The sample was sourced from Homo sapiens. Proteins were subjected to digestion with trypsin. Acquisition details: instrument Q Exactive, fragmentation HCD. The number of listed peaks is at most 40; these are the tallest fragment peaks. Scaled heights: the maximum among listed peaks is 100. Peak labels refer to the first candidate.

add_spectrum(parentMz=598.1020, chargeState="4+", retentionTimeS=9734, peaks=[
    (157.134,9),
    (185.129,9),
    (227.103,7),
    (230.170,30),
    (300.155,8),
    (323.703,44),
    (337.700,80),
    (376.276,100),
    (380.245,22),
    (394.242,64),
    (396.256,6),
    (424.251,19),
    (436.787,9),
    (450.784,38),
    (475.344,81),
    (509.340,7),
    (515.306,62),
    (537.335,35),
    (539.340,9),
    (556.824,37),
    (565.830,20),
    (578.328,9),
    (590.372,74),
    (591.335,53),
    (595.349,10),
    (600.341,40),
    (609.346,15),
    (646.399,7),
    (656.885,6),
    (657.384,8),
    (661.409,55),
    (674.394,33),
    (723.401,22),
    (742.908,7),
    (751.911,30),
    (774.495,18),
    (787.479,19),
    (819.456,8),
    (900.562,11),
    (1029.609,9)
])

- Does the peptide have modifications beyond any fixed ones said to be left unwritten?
  Yes, list a TMT 6/10/11-plex tag on the N-terminus and a TMT 6/10/11-plex tag on K18.

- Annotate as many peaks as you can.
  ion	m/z
int(LA-CO)	157.134
int(LA)	185.129
intact tag	230.170
int(LAD)	300.155
b4^2	337.700
y1	376.276
b5^2	394.242
a2	396.256
b2	424.251
b6^2	450.784
y2	475.344
a3	509.340
b7^2	515.306
b3	537.335
b8-H2O^2	556.824
b8^2	565.830
y3	590.372
b9-H2O^2	600.341
b9^2	609.346
a4	646.399
b10-H2O^2	656.885
b10-H2O^2 isotope	657.384
y4	661.409
b4	674.394
b11^2	723.401
b12-H2O^2	742.908
b12^2	751.911
y5	774.495
b5	787.479
b6	900.562
b7	1029.609

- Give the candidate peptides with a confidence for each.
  {"(tmt)-GHLHLLETSIDGILADVK(tmt)": "99%"}

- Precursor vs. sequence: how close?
  The calculated m/z equals 598.1018; accordingly, the error equals +0.3 ppm.